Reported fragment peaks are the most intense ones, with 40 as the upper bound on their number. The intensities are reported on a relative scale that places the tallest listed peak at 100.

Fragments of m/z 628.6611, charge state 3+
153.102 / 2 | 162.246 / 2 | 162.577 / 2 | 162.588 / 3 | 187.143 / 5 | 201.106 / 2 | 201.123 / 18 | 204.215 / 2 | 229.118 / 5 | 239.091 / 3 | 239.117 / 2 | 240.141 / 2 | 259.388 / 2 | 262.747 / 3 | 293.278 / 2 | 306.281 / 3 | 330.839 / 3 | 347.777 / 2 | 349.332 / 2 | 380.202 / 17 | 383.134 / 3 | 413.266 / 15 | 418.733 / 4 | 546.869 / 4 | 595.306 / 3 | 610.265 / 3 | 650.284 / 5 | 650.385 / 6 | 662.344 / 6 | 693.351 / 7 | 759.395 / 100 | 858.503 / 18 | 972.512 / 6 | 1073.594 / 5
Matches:
  DIGEPSSIINVPGESTLR	0.60
  other	0.40
Annotated peaks:
y6 662.344
y7 759.395
y7++ 380.202
y9 972.512
b2 229.118
a2 201.123

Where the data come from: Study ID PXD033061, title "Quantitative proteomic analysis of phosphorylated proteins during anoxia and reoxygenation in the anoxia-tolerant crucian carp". The specimen is from Carassius carassius. Sample conditions: material: brain; extract: phosphopeptides (TiO2 enrichment). Proteolytic enzyme: trypsin. For these measurements the instrument was Q Exactive.